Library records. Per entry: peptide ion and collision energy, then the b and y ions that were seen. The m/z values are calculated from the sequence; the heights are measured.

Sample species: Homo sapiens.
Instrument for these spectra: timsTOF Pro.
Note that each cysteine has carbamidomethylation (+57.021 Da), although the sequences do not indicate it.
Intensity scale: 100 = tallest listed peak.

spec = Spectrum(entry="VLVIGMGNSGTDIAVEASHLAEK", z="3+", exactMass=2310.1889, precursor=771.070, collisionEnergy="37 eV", mass=[213.160, 276.155, 312.228, 347.193, 425.312, 460.277, 482.334, 527.780, 597.336, 613.374, 641.836, 670.396, 684.367, 692.359, 720.870, 755.405, 764.386, 821.408, 849.918, 884.447, 915.439, 943.949, 983.516, 1000.491, 1018.528, 1029.540, 1050.026, 1054.553, 1144.567, 1167.637, 1527.765], y=[97.3, 22.1, 56.5, 28.1, 19.6, 17.2, 49.9, 40.8, 28.4, 21.1, 45.9, 24.8, 27.8, 43.8, 29.6, 20.2, 10.3, 15.7, 100.0, 79.2, 20.2, 65.2, 24.2, 67.1, 21.1, 19.6, 49.5, 54.7, 16.6, 18.7, 18.4], ion=["b2", "y2", "b3", "y3", "b4", "y4", "b5", "y10²⁺", "y5", "b6", "y12²⁺", "b7", "y6", "y13²⁺", "y14²⁺", "y7", "y15²⁺", "y16²⁺", "y17²⁺", "y8", "y18²⁺", "y19²⁺", "y9", "y20²⁺", "b21²⁺", "b11", "y21²⁺", "y10", "b12", "y11", "y15"])

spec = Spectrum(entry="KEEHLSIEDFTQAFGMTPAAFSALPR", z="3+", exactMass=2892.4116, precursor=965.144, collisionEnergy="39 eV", mass=[385.256, 465.264, 543.325, 637.330, 690.393, 724.362, 764.868, 838.402, 866.912, 929.520, 982.957, 1030.568, 1218.630, 1365.698], y=[72.7, 85.4, 60.0, 52.7, 68.0, 68.0, 36.7, 51.3, 67.3, 100.0, 60.6, 31.3, 30.7, 40.0], ion=["y3", "y9²⁺", "y5", "b5", "y6", "b6", "b13²⁺", "b14²⁺", "b15²⁺", "y9", "b17²⁺", "y10", "y12", "y13"])

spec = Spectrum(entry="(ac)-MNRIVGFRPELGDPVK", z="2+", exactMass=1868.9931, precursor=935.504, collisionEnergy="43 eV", mass=[557.286, 628.366, 656.355, 713.376, 757.409, 860.445, 1016.546, 1113.599], y=[100.0, 66.7, 65.9, 23.3, 73.6, 84.5, 67.4, 59.7], ion=["b4", "y6", "b5", "b6", "y7", "b7", "b8", "b9"])